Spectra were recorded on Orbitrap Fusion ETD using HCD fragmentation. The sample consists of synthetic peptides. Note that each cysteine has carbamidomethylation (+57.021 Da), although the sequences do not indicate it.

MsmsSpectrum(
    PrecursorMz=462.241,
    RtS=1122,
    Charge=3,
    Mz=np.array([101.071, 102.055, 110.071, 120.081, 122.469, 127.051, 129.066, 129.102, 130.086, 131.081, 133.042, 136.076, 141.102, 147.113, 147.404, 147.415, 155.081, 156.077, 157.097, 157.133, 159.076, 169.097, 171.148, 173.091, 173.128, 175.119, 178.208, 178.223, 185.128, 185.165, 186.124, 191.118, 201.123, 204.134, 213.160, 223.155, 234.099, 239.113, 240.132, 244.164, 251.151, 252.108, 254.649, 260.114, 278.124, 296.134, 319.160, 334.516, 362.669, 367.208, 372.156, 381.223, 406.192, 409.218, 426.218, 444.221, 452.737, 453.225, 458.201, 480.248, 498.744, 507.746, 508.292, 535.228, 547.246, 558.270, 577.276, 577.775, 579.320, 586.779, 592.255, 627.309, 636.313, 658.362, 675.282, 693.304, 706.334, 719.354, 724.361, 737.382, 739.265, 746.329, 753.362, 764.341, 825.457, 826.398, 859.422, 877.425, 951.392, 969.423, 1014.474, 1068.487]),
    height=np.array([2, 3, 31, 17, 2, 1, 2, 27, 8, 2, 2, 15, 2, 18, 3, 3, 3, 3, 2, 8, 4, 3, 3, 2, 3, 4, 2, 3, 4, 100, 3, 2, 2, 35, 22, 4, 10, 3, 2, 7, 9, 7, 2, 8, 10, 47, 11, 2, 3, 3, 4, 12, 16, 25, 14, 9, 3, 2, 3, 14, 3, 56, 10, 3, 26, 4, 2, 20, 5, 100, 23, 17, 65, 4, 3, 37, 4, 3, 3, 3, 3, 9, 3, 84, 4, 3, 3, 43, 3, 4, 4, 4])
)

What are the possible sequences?
LVGTHLATGESDGK
Certainty: firm

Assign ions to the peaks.
- 102.055: imm. E
- 110.071: imm. H
- 129.102: y1-H2O
- 130.086: y1-NH3
- 131.081: int GT-CO
- 147.113: y1
- 155.081: int AT-H2O
- 157.097: int VG
- 157.133: int LA-CO
- 159.076: int GT
- 173.091: int AT
- 185.128: int LA
- 185.165: a2
- 186.124: y2-H2O
- 204.134: y2
- 213.160: b2
- 223.155: int HL-CO
- 239.113: int TH
- 251.151: int HL
- 254.649: b5²⁺
- 278.124: int GTH-H2O
- 296.134: int GTH
- 319.160: y3
- 406.192: y4
- 409.218: int GTHL
- 498.744: y10-H2O²⁺
- 507.746: y10²⁺
- 508.292: b5
- 558.270: y11²⁺
- 577.775: y12-H2O²⁺
- 586.779: y12²⁺
- 592.255: y6
- 627.309: y13-H2O²⁺
- 636.313: y13²⁺
- 693.304: y7
- 746.329: y8-H2O
- 764.341: y8
- 859.422: y9-H2O
- 877.425: y9
- 1014.474: y10

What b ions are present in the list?
b2 and b5.

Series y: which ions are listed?
y1, y2, y3, y4, y6, y7, y8, y9, y10, y11, y12 and y13.

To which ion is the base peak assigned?
Assignment for m/z 586.779: y12²⁺, i.e. the last 12 residues (GTHLATGESDGK), charge 2+.